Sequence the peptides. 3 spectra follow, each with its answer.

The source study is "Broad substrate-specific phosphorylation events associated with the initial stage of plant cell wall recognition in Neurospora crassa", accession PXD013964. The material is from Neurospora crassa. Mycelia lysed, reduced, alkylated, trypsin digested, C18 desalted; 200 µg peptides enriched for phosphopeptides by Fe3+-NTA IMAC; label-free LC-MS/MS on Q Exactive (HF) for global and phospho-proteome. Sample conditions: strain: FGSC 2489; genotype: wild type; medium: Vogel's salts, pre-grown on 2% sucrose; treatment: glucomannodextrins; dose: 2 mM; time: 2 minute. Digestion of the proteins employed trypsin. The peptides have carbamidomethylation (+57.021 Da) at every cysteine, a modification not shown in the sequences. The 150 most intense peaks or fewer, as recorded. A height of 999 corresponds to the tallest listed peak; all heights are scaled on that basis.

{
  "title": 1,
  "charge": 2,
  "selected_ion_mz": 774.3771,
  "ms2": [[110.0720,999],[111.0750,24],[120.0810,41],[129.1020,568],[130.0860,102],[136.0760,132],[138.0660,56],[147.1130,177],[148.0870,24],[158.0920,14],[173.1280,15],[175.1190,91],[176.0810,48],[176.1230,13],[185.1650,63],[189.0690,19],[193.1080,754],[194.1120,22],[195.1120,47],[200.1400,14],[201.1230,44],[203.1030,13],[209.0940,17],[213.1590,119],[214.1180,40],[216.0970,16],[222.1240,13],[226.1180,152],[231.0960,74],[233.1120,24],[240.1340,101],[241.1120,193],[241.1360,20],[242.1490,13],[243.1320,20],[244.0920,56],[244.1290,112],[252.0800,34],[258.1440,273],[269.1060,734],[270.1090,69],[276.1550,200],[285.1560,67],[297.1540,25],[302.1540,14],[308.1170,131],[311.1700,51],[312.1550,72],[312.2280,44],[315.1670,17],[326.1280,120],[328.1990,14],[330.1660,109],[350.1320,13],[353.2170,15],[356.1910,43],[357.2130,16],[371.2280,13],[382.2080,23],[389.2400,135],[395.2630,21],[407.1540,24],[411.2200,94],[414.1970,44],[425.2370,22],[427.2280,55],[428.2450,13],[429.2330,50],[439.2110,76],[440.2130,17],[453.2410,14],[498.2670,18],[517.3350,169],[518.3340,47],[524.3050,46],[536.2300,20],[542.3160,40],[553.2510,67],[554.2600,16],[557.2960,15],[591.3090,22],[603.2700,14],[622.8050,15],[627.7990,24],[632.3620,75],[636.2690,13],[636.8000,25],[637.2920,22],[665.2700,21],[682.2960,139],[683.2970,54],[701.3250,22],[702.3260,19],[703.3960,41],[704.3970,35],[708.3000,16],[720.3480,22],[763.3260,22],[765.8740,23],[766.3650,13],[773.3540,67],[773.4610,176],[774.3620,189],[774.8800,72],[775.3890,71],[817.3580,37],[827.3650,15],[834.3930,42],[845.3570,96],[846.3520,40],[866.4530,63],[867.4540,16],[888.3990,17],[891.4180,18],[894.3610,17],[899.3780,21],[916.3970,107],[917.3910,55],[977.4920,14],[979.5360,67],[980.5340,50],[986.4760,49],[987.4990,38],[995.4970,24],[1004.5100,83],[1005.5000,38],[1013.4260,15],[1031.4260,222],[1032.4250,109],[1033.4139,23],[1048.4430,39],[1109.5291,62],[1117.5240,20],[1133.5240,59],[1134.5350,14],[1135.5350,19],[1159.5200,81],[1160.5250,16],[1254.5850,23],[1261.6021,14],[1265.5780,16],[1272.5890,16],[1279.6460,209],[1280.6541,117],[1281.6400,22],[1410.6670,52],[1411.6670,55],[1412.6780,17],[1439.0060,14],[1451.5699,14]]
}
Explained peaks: 110.0720 imm(H), 111.0750 imm(H) M+1, 129.1020 y1-H2O, 130.0860 y1-NH3, 136.0760 imm(Y), 147.1130 y1, 189.0690 MG internal, 216.0970 NE-CO internal, 241.1120 a2, 243.1320 IE internal, 244.0920 NE internal, 244.1290 DK internal, 258.1440 y2-H2O, 269.1060 b2, 270.1090 b2 M+1, 276.1550 y2, 285.1560 GLN internal, 302.1540 MGL internal, 308.1170 b3-H2O, 315.1670 ADK internal, 326.1280 b3, 350.1320 YAD internal, 357.2130 DKI internal, 371.2280 y3-H2O, 389.2400 y3, 407.1540 NEY internal, 414.1970 GLNE internal, 439.2110 b4, 440.2130 b4 M+1, 517.3350 y4, 518.3340 y4 M+1, 536.2300 b5-NH3, 553.2510 b5, 627.7990 b11-H2O^2+, 632.3620 y5, 636.8000 b11^2+, 665.2700 b6-NH3, 682.2960 b6, 683.2970 b6 M+1, 701.3250 b12^2+, 703.3960 y6, 704.3970 y6 M+1, 765.8740 p-NH3^2+, 845.3570 b7, 866.4530 y7, 867.4540 y7 M+1, 888.3990 a8, 899.3780 b8-NH3, 916.3970 b8, 977.4920 y8-H2O, 995.4970 y8, 1013.4260 b9-H2O, 1031.4260 b9, 1032.4250 b9 M+1, 1109.5291 y9, 1159.5200 b10, 1160.5250 b10 M+1, 1254.5850 b11-H2O, 1272.5890 b11, 1279.6460 y11, 1280.6541 y11 M+1, 1410.6670 y12, 1411.6670 y12 M+1, 1412.6780 y12 M+2
Likeliest peptide: HMGLNEYADKIEK (confidence 0.99)
Modified residues: none; Formula: C67H106N18O22S; Neutral mass: 1546.740 Da

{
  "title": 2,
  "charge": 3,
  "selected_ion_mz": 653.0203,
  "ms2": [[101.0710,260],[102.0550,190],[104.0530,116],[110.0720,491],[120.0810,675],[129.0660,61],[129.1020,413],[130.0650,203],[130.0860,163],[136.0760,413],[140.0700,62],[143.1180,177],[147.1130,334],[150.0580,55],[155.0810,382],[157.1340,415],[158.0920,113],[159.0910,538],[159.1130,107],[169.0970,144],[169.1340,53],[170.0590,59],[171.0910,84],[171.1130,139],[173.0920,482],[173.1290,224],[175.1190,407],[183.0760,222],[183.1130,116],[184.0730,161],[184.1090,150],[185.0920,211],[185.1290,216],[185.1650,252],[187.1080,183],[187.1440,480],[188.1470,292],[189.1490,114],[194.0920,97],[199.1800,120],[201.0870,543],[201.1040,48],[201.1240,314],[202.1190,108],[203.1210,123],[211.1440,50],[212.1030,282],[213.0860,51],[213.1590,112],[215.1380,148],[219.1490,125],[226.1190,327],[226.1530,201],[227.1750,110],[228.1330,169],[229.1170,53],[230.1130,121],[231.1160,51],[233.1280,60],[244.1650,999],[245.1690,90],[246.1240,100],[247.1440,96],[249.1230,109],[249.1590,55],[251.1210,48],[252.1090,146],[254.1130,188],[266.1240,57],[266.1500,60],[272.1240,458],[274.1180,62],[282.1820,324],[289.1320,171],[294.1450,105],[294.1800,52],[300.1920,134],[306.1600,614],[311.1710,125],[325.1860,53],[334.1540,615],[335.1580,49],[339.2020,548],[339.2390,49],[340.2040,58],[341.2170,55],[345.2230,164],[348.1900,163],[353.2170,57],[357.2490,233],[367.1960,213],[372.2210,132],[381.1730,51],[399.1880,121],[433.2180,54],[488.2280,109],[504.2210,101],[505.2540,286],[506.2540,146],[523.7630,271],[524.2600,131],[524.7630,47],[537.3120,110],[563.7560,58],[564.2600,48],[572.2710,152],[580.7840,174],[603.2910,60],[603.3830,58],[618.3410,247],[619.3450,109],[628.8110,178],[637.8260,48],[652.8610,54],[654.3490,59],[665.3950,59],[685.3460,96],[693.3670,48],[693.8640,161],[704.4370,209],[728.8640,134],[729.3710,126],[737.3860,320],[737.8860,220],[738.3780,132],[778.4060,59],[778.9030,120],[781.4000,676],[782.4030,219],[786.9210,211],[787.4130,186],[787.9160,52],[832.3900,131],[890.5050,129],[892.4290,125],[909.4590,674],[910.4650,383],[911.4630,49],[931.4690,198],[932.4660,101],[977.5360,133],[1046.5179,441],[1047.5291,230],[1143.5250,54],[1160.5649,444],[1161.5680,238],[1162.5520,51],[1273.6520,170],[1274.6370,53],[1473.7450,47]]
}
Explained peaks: 101.0710 imm(Q), 102.0550 a1, 110.0720 imm(H), 136.0760 imm(Y), 158.0920 y1-NH3, 173.0920 a2, 175.1190 y1, 183.0760 b2-H2O, 201.0870 b2, 254.1130 b3-H2O, 272.1240 b3, 282.1820 IVS-H2O internal, 300.1920 IVS internal, 341.2170 LLN internal, 345.2230 y3, 367.1960 b4-H2O, 488.2280 y4-NH3, 505.2540 y4, 506.2540 y4 M+1, 523.7630 y8^2+, 524.2600 y8^2+ M+1, 524.7630 y8^2+ M+2, 572.2710 y9-NH3^2+, 580.7840 y9^2+, 618.3410 y5, 619.3450 y5 M+1, 628.8110 y10-NH3^2+, 693.8640 y11^2+, 728.8640 y12-NH3^2+, 729.3710 y12-NH3^2+ M+1, 737.3860 y12^2+, 737.8860 y12^2+ M+1, 778.4060 y13-NH3^2+, 781.4000 y6, 782.4030 y6 M+1, 786.9210 y13^2+, 892.4290 y7-NH3, 909.4590 y7, 910.4650 y7 M+1, 911.4630 y7 M+2, 1046.5179 y8, 1047.5291 y8 M+1, 1143.5250 y9-NH3, 1160.5649 y9, 1161.5680 y9 M+1, 1273.6520 y10
Likeliest peptide: EAAIVSLLNHQYICGLR (confidence 0.90)
Modified residues: only the fixed ones; Formula: C86H141N25O25S; Neutral mass: 1956.039 Da

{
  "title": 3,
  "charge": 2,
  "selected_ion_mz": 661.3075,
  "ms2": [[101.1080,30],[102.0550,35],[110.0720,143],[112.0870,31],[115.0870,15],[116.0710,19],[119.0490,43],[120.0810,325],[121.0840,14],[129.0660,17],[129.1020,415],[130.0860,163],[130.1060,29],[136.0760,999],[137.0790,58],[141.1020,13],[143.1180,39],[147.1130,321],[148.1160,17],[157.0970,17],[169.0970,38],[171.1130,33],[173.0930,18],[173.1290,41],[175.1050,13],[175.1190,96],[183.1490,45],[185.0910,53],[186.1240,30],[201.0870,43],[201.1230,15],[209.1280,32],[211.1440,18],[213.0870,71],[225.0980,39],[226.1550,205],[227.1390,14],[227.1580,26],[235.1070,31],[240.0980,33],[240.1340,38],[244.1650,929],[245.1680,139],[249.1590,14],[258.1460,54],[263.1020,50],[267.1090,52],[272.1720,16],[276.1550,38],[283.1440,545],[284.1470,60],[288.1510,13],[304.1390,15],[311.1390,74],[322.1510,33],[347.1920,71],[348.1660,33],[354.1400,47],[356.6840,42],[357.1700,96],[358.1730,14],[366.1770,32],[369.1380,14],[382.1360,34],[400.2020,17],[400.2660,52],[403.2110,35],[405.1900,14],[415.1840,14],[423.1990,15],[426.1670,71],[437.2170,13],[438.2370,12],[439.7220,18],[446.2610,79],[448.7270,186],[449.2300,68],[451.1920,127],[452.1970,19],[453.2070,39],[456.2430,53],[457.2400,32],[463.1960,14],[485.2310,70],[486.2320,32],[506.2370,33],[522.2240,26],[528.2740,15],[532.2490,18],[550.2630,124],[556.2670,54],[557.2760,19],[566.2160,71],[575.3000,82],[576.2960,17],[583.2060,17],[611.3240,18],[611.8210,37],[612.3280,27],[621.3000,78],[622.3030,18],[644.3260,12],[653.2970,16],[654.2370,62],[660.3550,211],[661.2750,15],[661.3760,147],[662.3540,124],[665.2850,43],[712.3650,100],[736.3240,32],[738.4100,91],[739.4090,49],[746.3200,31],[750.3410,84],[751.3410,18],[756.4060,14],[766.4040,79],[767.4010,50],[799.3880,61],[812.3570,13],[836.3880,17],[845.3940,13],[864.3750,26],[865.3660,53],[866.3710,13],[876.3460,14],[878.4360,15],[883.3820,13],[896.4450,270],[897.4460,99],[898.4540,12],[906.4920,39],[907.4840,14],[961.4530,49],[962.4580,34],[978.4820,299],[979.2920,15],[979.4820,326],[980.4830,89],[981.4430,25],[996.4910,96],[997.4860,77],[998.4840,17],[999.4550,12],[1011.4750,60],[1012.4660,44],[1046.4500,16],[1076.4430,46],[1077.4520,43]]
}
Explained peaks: 101.1080 imm(K), 102.0550 imm(E), 110.0720 imm(H), 120.0810 imm(F), 121.0840 imm(F) M+1, 129.1020 y1-H2O, 130.0860 y1-NH3, 130.1060 y1-H2O M+1, 136.0760 imm(Y), 137.0790 imm(Y) M+1, 143.1180 VA-CO internal, 147.1130 y1, 148.1160 y1 M+1, 157.0970 PS-CO internal, 171.1130 VA internal, 173.0930 AE-CO internal, 185.0910 PS internal, 201.0870 AE internal, 213.0870 DP internal, 225.0980 SH internal, 235.1070 FD-CO internal, 258.1460 y2-H2O, 263.1020 FD internal, 267.1090 HE internal, 276.1550 y2, 283.1440 a2, 284.1470 a2 M+1, 288.1510 y5^2+, 304.1390 PSH-H2O internal, 311.1390 b2, 322.1510 PSH internal, 347.1920 y3, 348.1660 y6-NH3^2+, 354.1400 SHE internal, 356.6840 y6^2+, 366.1770 HEV internal, 400.2020 y7^2+, 426.1670 b3, 437.2170 HEVA internal, 439.7220 y8-H2O^2+, 446.2610 y4, 448.7270 y8^2+, 449.2300 y8^2+ M+1, 451.1920 PSHE internal, 452.1970 PSHE internal M+1, 453.2070 SHEV internal, 506.2370 y9^2+, 550.2630 PSHEV internal, 575.3000 y5, 621.3000 PSHEVA internal, 622.3030 PSHEVA internal M+1, 712.3650 y6, 799.3880 y7, 876.3460 b7, 878.4360 y8-H2O, 896.4450 y8, 897.4460 y8 M+1, 898.4540 y8 M+2, 1011.4750 y9, 1046.4500 b9
Likeliest peptide: YFDPSHEVAEK (confidence 0.99)
Modified residues: none; Formula: C60H84N14O20; Neutral mass: 1320.600 Da